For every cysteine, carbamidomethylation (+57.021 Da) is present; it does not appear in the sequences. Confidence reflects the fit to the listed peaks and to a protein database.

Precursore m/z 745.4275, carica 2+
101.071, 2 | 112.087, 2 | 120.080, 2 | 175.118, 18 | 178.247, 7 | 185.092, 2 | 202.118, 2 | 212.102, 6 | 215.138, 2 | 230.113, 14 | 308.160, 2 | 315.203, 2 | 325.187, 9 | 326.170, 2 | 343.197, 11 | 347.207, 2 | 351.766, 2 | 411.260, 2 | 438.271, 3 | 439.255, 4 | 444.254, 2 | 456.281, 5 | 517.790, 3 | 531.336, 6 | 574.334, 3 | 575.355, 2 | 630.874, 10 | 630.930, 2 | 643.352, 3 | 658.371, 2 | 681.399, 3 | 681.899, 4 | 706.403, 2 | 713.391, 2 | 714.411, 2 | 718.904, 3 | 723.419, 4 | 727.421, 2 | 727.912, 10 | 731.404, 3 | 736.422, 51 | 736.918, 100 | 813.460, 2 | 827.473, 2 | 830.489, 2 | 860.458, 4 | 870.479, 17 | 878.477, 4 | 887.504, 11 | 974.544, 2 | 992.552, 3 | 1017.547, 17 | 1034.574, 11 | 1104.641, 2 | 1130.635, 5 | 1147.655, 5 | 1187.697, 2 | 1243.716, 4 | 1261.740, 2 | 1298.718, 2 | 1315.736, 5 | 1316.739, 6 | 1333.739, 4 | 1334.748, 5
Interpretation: QTLLFGGLESIRR (0.99)
Molecular formula: C66H112N20O19
Error: -0.5 ppm
Explained intensity: 81%
Backbone bonds with an ion: 7 of 12
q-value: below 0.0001
Organism: Prevotella intermedia
Marked peaks:
101.071, 2 <a1> | 112.087, 2 <immonium R-NH3> | 120.080, 2 <immonium F> | 175.118, 18 <y1> | 178.247, 7 <?> | 185.092, 2 <?> | 202.118, 2 <a2> | 212.102, 6 <b2-H2O> | 215.138, 2 <internal-TL> | 230.113, 14 <b2> | 308.160, 2 <?> | 315.203, 2 <a3> | 325.187, 9 <b3-H2O> | 326.170, 2 <b3-NH3> | 343.197, 11 <b3> | 347.207, 2 <?> | 351.766, 2 <?> | 411.260, 2 <?> | 438.271, 3 <b4-H2O> | 439.255, 4 <b4-NH3> | 444.254, 2 <y8++> | 456.281, 5 <b4> | 517.790, 3 <y9++> | 531.336, 6 <y4> | 574.334, 3 <y10++> | 575.355, 2 <?> | 630.874, 10 <y11++> | 630.930, 2 <?> | 643.352, 3 <?> | 658.371, 2 <b12++> | 681.399, 3 <y12++> | 681.899, 4 <y12++ iso1> | 706.403, 2 <?> | 713.391, 2 <?> | 714.411, 2 <?> | 718.904, 3 <?> | 723.419, 4 <?> | 727.421, 2 <?> | 727.912, 10 <?> | 731.404, 3 <?> | 736.422, 51 <parent-H2O++> | 736.918, 100 <parent-NH3++> | 813.460, 2 <?> | 827.473, 2 <?> | 830.489, 2 <?> | 860.458, 4 <?> | 870.479, 17 <y8-NH3> | 878.477, 4 <?> | 887.504, 11 <y8> | 974.544, 2 <?> | 992.552, 3 <?> | 1017.547, 17 <y9-NH3> | 1034.574, 11 <y9> | 1104.641, 2 <?> | 1130.635, 5 <y10-NH3> | 1147.655, 5 <y10> | 1187.697, 2 <?> | 1243.716, 4 <y11-NH3> | 1261.740, 2 <?> | 1298.718, 2 <b12-NH3> | 1315.736, 5 <b12> | 1316.739, 6 <b12 iso1> | 1333.739, 4 <?> | 1334.748, 5 <?>

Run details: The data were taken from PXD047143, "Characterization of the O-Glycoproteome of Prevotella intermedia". The sample was taken from Prevotella intermedia ATCC 25611 = DSM 20706. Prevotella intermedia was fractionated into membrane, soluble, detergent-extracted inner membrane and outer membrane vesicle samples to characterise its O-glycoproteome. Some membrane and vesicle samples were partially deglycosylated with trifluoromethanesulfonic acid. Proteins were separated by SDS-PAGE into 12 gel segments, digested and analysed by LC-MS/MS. The protease used was trypsin. Which instrument? Orbitrap Fusion Lumos.